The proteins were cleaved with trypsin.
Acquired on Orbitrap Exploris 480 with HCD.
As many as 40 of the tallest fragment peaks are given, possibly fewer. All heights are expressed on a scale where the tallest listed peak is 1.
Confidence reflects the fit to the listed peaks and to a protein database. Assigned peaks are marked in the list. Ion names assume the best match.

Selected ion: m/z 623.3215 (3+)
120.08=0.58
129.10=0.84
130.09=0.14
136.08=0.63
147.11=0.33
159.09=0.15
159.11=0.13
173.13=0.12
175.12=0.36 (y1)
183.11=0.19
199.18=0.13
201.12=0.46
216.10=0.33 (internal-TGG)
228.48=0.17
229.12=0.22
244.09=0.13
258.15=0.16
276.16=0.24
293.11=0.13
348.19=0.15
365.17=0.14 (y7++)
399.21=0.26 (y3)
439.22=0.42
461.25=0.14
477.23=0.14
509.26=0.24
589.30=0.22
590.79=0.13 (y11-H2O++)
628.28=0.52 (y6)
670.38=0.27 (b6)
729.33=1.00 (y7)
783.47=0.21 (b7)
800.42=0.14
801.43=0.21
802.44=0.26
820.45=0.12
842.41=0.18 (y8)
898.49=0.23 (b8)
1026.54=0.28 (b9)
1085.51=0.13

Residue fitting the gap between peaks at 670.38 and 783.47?
The spacing of 113.09 matches leucine or isoleucine (L/I), whose residue mass is 113.08.

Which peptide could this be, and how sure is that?
KVVDDLLDQITGGDHSR (high)

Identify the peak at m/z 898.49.
Assignment for m/z 898.49: b8, i.e. the first 8 residues (KVVDDLLD), charge 1+.